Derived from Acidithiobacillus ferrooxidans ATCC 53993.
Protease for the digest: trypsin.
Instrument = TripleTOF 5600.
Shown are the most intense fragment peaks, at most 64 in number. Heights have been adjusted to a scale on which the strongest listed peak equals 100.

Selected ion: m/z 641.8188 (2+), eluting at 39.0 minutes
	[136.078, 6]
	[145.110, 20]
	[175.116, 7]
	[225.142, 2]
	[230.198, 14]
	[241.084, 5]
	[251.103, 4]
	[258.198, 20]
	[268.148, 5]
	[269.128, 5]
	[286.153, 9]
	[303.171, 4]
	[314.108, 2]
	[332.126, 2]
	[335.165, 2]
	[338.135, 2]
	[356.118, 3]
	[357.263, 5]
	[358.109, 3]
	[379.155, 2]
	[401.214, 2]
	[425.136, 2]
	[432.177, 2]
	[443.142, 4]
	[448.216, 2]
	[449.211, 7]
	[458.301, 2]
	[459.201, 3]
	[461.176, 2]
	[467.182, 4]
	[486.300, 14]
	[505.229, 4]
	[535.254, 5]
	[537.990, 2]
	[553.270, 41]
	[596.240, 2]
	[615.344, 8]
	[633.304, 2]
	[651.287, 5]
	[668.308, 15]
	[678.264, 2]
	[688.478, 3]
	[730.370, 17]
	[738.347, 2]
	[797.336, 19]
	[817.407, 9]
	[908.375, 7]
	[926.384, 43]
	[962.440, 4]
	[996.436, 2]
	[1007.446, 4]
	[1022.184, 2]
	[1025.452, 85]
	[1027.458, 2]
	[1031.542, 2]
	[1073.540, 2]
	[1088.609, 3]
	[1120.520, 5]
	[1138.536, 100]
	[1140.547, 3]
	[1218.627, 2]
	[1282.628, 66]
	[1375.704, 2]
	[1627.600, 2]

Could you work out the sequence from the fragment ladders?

For the precursor at m/z 641.8188 in charge state 2+, the neutral mass is 1281.623 Da.

The y series is read from the C-terminus and starts from water plus a proton (19.018):
y1 175.116: +156.098 = R
y 553.270: +378.154 = a stretch of undetermined residues
y 668.308: +115.038 = D
y 797.336: +129.028 = E
y 926.384: +129.048 = E
y 1025.452: +99.068 = V
MH+ exceeds the last y ion by 257.18, corresponding to L/I with the terminal +144.10

Take a proton (1.007) as the start and read the b series from the N-terminus:
b1 258.198: +257.191 = L/I with the terminal +144.10
b2 357.263: +99.065 = V
b3 486.300: +129.037 = E
b4 615.344: +129.044 = E
b5 730.370: +115.026 = D
b6 817.407: +87.037 = S
From the last b ion to the whole peptide (MH+ - H2O): 447.21 = a stretch of undetermined residues

Given the precursor mass, the b ion at 817.407 and the y ion at 175.116 break bonds that are 291.11 apart: a gap, perhaps Q + Y

Combined: (itraq4)-LVEEDS[291.11]R. These steps give only the mass of each gap. L = Leu or Ile.

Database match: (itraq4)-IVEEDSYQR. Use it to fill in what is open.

YQ accounts for the 291.11 gap (calc. 291.122).
Calculated mass 1281.632 Da; observed 1281.623 Da.

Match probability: 0.99
Peak annotations:
* 175.116 = y1
* 553.270 = y4
* 668.308 = y5
* 797.336 = y6
* 926.384 = y7
* 1025.452 = y8
* 258.198 = b1
* 357.263 = b2
* 486.300 = b3
* 615.344 = b4
* 730.370 = b5
* 817.407 = b6
* 286.153 = y2-NH3
* 449.211 = y3-NH3
* 535.254 = y4-H2O
* 908.375 = y7-H2O
* 1007.446 = y8-H2O
* 962.440 = b7-H2O
* 230.198 = a1
* 458.301 = a3
* 633.304 = precursor-NH3++
* 1282.628 = precursor
* 251.103 = int SY
* 136.078 = Y immonium
* 145.110 = whole tag